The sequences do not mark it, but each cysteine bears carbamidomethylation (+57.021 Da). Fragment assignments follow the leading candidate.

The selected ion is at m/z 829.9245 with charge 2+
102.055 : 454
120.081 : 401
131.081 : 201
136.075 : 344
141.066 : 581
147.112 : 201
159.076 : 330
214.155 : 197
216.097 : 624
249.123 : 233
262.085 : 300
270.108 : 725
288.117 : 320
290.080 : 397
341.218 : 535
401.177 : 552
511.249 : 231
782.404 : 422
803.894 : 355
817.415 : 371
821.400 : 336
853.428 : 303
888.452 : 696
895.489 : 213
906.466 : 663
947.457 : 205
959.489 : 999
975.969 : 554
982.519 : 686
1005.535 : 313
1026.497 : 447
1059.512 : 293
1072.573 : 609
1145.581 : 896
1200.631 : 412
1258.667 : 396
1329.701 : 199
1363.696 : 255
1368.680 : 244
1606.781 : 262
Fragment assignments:
147.112,y1
511.249,y4
782.404,y7
895.489,y8
982.519,y9
1145.581,y10
1258.667,y11
1329.701,y12
216.097,b2
401.177,b4
821.400,precursor-NH3++
136.075,immonium Y
Peptide call: NTNALYSLGTLSYNK
Assignment confidence: 99%
PTMs: none
Theoretical neutral mass: 1657.8312 Da
Bond coverage: 9 of 14
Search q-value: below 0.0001
Measured neutral mass: 1657.834 Da
Order not fixed by the main ion series: N1-T2, G9-L11, S12-N14
Probably mixed in: GTEFTGGMVGDAYQLAANDDVKAR, 3+, precursor 829.38. Ions: b2 159.076, b3 288.117, y7 817.415, y8 888.452, y9 959.489, y10 1072.573, y11 1200.631, y12 1363.696, y15 1606.781

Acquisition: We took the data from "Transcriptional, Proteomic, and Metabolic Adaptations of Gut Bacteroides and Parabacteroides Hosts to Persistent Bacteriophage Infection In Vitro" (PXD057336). Digestion enzyme: trypsin. Instrument used: Orbitrap Exploris 480. Fragmentation used: HCD.